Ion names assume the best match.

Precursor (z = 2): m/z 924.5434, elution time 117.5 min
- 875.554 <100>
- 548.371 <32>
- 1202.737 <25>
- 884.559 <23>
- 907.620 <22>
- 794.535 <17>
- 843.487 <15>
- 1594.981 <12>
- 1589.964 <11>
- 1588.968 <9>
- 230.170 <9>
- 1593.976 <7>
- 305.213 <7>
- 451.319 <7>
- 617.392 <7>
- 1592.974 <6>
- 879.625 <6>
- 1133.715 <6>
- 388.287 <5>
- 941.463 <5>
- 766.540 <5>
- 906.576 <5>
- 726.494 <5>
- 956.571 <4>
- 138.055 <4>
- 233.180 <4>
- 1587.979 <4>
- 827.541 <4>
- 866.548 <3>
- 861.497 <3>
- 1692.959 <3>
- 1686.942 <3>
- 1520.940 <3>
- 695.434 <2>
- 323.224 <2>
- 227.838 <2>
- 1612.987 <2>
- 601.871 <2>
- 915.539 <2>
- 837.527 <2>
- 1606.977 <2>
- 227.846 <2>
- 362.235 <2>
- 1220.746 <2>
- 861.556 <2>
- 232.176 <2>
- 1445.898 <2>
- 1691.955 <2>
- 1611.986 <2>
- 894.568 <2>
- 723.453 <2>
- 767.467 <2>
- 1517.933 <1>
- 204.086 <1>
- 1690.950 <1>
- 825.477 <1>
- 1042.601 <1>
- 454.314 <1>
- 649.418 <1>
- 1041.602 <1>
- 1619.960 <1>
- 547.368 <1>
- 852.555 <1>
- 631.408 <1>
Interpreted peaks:
- intact tag, 305.21
- b1, 362.24
- y1, 451.32
- y2, 548.37
- b6-H3PO4²⁺, 601.87
- y3-H3PO4, 617.39
- a2, 766.54
- b2, 794.54
- y5-H3PO4, 843.49
- precursor-H3PO4²⁺, 875.55
- a3, 879.63
- b3, 907.62
- precursor-H2O²⁺, 915.54
- y5, 941.46
- y6-H3PO4, 956.57
- b5, 1133.72
- b6-H3PO4, 1202.74
Top hit: [TMTpro]-GK[TMTpro]LPES[Phospho]PK[TMTpro] - 99%
Chemical formula: C62[13C]21H142N13[15N]6O24P; Monoisotopic mass: 1847.0739 Da; Precursor error: -0.9 ppm; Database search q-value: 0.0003; Species: Homo sapiens; Neutral mass: 1847.072 Da; Stretches of unproven order: P4-E5

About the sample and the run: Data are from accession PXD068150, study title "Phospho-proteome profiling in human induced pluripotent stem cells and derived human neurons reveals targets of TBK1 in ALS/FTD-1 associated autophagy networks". Sample source (organism): Homo sapiens. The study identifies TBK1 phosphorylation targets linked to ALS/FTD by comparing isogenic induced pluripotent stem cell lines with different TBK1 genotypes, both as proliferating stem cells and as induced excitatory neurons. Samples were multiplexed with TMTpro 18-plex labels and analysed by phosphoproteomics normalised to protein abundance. Conditions of this sample: method: TMTpro 18-plex, Orbitrap HCD MS2. The proteins had been digested by trypsin. Fragmentation = HCD.